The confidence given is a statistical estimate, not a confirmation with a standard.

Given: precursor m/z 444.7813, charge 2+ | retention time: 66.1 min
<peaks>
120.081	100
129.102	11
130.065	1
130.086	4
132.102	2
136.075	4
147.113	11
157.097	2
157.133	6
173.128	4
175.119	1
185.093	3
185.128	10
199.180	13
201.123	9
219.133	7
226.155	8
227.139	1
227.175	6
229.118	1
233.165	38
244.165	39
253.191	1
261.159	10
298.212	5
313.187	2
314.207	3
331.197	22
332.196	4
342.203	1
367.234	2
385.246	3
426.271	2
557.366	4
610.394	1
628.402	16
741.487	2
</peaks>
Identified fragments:
- 147.113: y1
- 244.165: y2
- 331.197: y3
- 557.366: y5
- 628.402: y6
- 741.487: y7
- 261.159: b2
- 332.196: b3
- 129.102: y1-H2O
- 130.086: y1-NH3
- 226.155: y2-H2O
- 227.139: y2-NH3
- 313.187: y3-H2O
- 426.271: y4-H2O
- 610.394: y6-H2O
- 233.165: a2
- 157.097: internal SP-CO
- 157.133: internal LA-CO
- 173.128: internal IS-CO
- 185.093: internal SP
- 185.128: internal LA
- 199.180: internal LI-CO
- 201.123: internal IS
- 227.175: internal LI
- 298.212: internal LAL
- 314.207: internal LIS
- 385.246: internal ALIS
- 120.081: imm F
Rank 1: FLALISPK, very high, 99%
PTMs: none
Molecular formula: C44H73N9O10
Precursor mass error: +0.0 ppm
Share of listed intensity explained: 94%
Bond coverage: 6 of 7
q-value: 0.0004
Organism: Treponema denticola
Observed mass: 887.548 Da
Order not fixed by the main ion series: none

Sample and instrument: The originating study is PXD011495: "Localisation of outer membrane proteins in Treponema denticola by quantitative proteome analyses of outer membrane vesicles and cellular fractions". The specimen is from Treponema denticola ATCC 35405. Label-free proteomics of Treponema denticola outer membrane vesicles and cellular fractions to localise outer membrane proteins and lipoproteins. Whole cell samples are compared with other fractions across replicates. Sample conditions: strain: ATCC 35405. Enzyme: trypsin. Recorded on Q Exactive.